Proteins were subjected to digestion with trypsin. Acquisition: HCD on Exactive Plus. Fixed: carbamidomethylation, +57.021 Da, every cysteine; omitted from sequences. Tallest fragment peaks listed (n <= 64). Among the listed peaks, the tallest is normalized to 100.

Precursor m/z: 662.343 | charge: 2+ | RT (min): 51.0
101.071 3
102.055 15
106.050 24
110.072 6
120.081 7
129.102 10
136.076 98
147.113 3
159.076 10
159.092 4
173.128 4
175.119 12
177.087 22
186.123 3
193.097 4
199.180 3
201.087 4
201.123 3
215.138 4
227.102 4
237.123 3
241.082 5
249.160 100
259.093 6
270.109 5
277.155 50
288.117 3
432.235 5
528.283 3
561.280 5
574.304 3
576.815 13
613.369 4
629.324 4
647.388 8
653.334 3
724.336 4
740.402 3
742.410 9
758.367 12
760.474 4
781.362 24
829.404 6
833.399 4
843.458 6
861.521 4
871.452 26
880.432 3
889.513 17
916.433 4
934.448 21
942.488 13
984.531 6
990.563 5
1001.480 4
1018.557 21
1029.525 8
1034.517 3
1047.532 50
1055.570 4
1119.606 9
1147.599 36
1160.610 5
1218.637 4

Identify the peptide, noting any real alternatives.
1. YLITRLEEEAS, 99%

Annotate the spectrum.
a2 at 249.160, immonium Y at 136.076, y9 at 1047.532, b2 at 277.155, b9 at 1147.599, y1 at 106.050, y2 at 177.087, b8 at 1018.557, y8 at 934.448, b7 at 889.513, immonium E at 102.055, y2-H2O at 159.076, a9 at 1119.606, b5 at 647.388, y9-H2O at 1029.525, internal-EE at 259.093, a8 at 990.563, internal-EE-H2O at 241.082, y10 at 1160.610, a7 at 861.521, b10 at 1218.637, y8-H2O at 916.433, b6 at 760.474, internal-IT at 215.138, internal-EA at 201.087, y7 at 833.399, b9 2+ at 574.304, y3-H2O at 288.117, precursor-H2O 2+ at 653.334

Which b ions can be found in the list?
b2, b5, b6, b7, b8, b9 and b10.

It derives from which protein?
Small ribosomal subunit protein bS6 (rpsF, Q2RM72), residues 88 to 98 (other genes whose proteins hold it: 1).

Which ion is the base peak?
m/z 249.160 is due to a2, that is, the first 2 residues (YL), charge 1+, minus CO.

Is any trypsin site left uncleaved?
Uncut after R5; total 1.